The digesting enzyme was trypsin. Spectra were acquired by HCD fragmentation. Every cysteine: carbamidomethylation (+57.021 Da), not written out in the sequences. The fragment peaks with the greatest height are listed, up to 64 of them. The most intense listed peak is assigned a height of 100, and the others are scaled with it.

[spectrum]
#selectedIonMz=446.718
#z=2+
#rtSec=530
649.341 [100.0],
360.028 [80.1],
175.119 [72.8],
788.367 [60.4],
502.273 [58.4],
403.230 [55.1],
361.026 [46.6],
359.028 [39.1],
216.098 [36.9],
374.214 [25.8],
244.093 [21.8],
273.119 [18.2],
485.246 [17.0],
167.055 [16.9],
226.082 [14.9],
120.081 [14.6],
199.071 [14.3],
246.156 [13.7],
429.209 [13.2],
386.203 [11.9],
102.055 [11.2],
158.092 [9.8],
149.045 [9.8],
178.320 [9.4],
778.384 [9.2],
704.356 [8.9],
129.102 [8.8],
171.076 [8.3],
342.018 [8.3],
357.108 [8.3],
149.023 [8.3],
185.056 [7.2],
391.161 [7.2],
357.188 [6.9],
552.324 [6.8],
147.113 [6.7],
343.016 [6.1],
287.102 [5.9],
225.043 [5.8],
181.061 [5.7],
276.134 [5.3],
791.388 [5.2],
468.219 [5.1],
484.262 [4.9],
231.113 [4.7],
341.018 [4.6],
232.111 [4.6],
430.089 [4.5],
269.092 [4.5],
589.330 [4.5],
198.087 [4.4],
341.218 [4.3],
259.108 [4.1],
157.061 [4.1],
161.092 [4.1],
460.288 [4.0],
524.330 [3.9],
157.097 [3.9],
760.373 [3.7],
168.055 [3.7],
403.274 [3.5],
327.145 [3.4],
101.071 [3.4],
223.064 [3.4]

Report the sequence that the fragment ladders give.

The precursor ion at m/z 446.718 carries charge 2+, so its neutral mass is 891.421 Da.

y-ion ladder, read starting at the C-terminus, from H2O plus a proton (19.018):
y1 175.119: +156.101 = R
y2 246.156: +71.037 = A
y3 374.214: +128.058 = Q
y4 502.273: +128.059 = Q
y5 649.341: +147.068 = F
y6 778.384: +129.043 = E
Intact peptide (MH+) less the final y ion: 114.04 = N

The b series goes from the N-terminus, and its starting value is a proton (1.007):
b2 244.093: +243.086 = a mass that would fit D + Q, or E + N, or G + W
b3 391.161: +147.068 = F

The sequence assigned to this spectrum is NEFQQAR, and its computed mass is 891.420 Da.

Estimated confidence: confident
Identified fragments: 649.341 = y5; 175.119 = y1; 502.273 = y4; 216.098 = a2; 374.214 = y3; 244.093 = b2; 485.246 = y4-17; 226.082 = b2-18; 120.081 = F immonium; 246.156 = y2; 102.055 = E immonium; 158.092 = y1-17; 778.384 = y6; 391.161 = b3; 357.188 = y3-17; 276.134 = internal FQ; 484.262 = y4-18; 760.373 = y6-18; 101.071 = Q immonium